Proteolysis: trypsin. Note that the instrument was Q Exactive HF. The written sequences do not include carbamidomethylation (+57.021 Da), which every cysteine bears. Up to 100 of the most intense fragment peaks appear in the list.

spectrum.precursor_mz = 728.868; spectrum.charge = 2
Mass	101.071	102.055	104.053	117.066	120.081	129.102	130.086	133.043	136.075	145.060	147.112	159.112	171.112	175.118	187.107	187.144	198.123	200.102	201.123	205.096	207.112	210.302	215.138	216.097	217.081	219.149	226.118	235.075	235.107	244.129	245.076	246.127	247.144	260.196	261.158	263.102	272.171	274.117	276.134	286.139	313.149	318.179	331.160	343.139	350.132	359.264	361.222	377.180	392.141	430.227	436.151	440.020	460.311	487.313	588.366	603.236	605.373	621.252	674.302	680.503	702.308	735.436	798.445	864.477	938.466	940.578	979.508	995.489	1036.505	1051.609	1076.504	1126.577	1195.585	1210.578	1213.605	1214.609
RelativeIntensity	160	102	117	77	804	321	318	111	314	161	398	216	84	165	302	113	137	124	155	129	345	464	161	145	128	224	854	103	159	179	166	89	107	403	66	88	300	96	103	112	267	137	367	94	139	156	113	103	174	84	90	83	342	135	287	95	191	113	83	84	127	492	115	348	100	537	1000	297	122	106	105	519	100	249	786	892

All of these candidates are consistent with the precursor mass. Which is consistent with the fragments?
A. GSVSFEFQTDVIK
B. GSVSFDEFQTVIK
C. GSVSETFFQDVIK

B, GSVSFDEFQTVIK.

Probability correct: 99%
Peak identities: 979.508 y8; 1214.609 y10 M+1; 226.118 b3-H2O; 120.081 immonium F; 1213.605 y10; 1126.577 y9; 735.436 y6; 260.196 y2; 147.112 y1; 331.160 b4; 864.477 y7; 207.112 internal-SF-CO; 460.311 y4; 129.102 y1-H2O; 130.086 y1-NH3; 187.107 internal-SV; 588.366 y5; 313.149 b4-H2O; 159.112 internal-SV-CO; 244.129 b3; 392.141 internal-FDE; 245.076 internal-DE; 145.060 b2; 101.071 immonium Q; 235.107 internal-SF; 359.264 y3; 201.123 internal-TV; 350.132 internal-SFD; 217.081 internal-DE-CO; 276.134 internal-FQ; 377.180 internal-FQT; 102.055 immonium E; 1195.585 y10-H2O; 263.102 internal-FD; 117.066 a2